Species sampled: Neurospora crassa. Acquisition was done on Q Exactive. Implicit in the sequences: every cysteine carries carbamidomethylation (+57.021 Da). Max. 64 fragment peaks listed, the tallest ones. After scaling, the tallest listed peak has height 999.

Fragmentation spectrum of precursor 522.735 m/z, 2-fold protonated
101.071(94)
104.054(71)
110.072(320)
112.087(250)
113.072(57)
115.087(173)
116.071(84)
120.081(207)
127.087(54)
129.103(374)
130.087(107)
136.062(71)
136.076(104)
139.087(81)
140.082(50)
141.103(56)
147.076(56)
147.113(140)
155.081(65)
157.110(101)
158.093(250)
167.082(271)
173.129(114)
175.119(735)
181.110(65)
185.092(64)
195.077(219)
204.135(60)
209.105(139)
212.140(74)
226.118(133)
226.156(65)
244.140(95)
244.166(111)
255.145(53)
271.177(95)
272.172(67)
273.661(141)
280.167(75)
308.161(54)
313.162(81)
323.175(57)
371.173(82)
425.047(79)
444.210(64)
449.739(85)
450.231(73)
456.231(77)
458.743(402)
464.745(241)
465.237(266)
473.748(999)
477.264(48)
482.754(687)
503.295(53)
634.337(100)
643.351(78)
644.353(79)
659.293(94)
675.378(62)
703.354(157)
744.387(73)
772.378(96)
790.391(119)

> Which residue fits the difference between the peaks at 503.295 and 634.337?
The spacing comes out at 131.042. That corresponds to methionine (M), residue mass 131.040.

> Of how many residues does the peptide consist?
The peptide has 8 residues.

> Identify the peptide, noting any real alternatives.
1. RSS[Phospho]MSQLR [95%]

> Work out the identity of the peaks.
473.748 → precursor-H3PO4^2
175.119 → y1
112.087 → immonium R-NH3
158.093 → y1-NH3
703.354 → y6-H3PO4
790.391 → y7-H3PO4
157.110 → y1-H2O
634.337 → y5
772.378 → b7-H3PO4
271.177 → y2-NH3
244.140 → b2
659.293 → b6-H3PO4
101.071 → immonium Q
313.162 → b3-H3PO4
104.054 → immonium M
444.210 → b4-H3PO4
503.295 → y4

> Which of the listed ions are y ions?
y1, y4 and y5.

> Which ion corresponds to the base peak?
The peak at m/z 473.748 comes from precursor-H3PO4^2, that is, the whole peptide after loss of phosphoric acid.

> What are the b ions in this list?
b2.